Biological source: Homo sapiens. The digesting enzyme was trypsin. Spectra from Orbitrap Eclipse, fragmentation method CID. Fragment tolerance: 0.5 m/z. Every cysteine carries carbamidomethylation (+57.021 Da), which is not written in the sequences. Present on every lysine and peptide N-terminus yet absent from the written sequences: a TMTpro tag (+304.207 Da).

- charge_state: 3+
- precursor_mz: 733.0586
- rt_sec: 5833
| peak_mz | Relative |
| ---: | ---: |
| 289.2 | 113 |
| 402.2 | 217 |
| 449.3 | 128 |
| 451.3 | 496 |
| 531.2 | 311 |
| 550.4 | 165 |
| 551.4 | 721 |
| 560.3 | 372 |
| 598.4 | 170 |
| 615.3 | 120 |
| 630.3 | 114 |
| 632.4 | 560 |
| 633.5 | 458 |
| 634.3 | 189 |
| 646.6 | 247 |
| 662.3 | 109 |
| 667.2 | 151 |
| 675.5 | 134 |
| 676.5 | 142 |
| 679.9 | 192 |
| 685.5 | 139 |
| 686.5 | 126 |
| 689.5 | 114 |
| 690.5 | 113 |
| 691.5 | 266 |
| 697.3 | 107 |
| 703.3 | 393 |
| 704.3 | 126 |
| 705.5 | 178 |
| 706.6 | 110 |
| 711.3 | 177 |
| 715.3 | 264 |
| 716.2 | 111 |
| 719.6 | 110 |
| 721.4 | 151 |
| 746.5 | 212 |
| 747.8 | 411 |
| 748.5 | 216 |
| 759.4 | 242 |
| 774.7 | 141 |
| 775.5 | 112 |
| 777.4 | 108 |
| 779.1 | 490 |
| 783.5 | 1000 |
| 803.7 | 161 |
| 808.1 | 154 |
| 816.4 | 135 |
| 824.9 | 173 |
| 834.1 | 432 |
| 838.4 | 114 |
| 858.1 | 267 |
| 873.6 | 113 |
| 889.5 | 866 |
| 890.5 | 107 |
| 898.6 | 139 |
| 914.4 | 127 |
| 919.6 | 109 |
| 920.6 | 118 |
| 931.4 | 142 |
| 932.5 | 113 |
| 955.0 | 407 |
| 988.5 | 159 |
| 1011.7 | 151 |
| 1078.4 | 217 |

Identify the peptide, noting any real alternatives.
NVQICSIFDIATELNR [almost certain]

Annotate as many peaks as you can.
y2+ = 289.2, y3+ = 402.2, y4+ = 531.2, y5+ = 632.4, y6+ = 703.3, y7+ = 816.4, y8+ = 931.4, y9+ = 1078.4, b4+ = 759.4, b9++ = 691.5, b10++ = 747.8, b11++ = 783.5, b12++ = 834.1, b13++ = 898.6, b14++ = 955.0, y5-NH3+ = 615.3, b6-H2O+ = 988.5, b13-H2O++ = 889.5, y6+ iso1 = 704.3